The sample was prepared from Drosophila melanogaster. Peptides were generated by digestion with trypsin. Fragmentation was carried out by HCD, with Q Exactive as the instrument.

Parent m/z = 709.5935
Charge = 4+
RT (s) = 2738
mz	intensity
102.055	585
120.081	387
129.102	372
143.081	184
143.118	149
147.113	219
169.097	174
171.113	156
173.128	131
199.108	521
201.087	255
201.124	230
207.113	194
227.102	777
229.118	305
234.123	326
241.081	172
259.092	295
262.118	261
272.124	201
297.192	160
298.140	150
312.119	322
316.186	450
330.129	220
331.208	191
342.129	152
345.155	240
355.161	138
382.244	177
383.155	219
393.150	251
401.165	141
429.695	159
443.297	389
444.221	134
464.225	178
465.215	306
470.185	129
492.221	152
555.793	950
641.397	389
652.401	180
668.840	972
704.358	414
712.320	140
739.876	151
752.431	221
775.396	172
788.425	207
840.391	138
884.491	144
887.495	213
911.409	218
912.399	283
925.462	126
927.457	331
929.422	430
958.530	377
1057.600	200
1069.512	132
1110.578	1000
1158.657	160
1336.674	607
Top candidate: QKDEEVEAVEEAAAPEPEDQPTPAKK - highly likely
PTMs: none
Molecular formula: C120H191N31O48
Calculated mass: 2834.3458 Da
Mass error: -0.3 ppm
Intensity explained: 72%
Observed mass: 2834.345 Da
Stretches of unproven order: Q1-E7, V9-E11, P15-E16, P17-Q20, P21-T22, P23-K25
Interpreted peaks: 1110.578 y10, 668.840 y12 2+, 555.793 y10 2+, 227.102 internal PE, 1336.674 y12, 102.055 Imm-E, 199.108 internal PT, 929.422 b8, 704.358 y13 2+, 641.397 y6, 443.297 y4, 120.081 b2-H2O 2+, 129.102 y1-H2O, 312.119 internal EEA-H2O, 465.215 b8 2+, 229.118 internal EV, 259.092 internal EE, 912.399 b8-NH3, 201.087 internal EA, 201.124 internal EV-CO, 752.431 y7-NH3, 330.129 internal EEA, 147.113 y1, 911.409 b8-H2O, 272.124 internal EAA, 143.081 internal AA, 169.097 internal AP, 775.396 y15 2+, 241.081 internal EE-H2O, 297.192 internal PAK, 429.695 b7 2+, 171.113 internal AV, 342.129 internal PED, 739.876 y14 2+, 298.140 internal APE, 143.118 internal AV-CO, 401.165 internal EEAA, 712.320 b6-NH3, 355.161 b3-NH3, 470.185 internal PEDQ